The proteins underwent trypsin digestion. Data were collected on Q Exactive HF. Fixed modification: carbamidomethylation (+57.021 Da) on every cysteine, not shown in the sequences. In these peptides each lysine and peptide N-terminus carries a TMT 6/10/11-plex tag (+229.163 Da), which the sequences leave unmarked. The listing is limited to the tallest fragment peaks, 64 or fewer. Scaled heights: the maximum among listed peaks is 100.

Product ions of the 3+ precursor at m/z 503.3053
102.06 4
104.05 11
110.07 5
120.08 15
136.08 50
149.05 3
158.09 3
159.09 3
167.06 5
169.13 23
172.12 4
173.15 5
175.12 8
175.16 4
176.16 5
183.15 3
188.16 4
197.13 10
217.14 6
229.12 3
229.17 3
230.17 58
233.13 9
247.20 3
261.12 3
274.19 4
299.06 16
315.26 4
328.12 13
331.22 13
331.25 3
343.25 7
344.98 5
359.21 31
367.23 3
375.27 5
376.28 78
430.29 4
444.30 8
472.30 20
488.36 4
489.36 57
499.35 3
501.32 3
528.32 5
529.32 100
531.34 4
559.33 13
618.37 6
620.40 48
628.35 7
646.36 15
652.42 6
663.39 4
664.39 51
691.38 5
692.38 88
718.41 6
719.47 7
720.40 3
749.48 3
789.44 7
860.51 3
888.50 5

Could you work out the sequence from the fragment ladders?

A precursor at m/z 503.3053 with charge 3+ means a neutral mass of 1506.894 Da.

We read the y series from the C-terminus, starting from water plus a proton (19.018):
y1 376.28: +357.26 = K(+229.16)
y2 489.36: +113.08 = L/I
y3 620.40: +131.04 = M
y4 719.47: +99.07 = V
The last y ion falls 788.43 short of MH+, which corresponds to an open gap

Series: b; read from: N-terminus; start: a proton (1.007):
b1 359.21: +358.20 = E with the terminal +229.16
b2 472.30: +113.09 = L/I
b3 529.32: +57.02 = G
b4 692.38: +163.06 = Y
b5 789.44: +97.06 = P
b6 888.50: +99.06 = V
Last b ion to whole peptide (MH+, less water): 601.39 = an open gap

It matches EIGYPVMIK, which is 1506.889 Da by calculation. Caveat: nothing in these steps tells L from I.

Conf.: 99%
Ion assignments:
529.32: b3
692.38: b4
376.28: y1
230.17: cleaved tag
489.36: y2
664.39: a4
136.08: immonium Y
620.40: y3
359.21: b1
169.13: int PV-CO
472.30: b2
331.22: a1
104.05: immonium M
197.13: int PV
233.13: int YP-CO
444.30: a2
719.47: y4
789.44: b5
888.50: b6
102.06: immonium E
501.32: a3
261.12: int YP
860.51: a6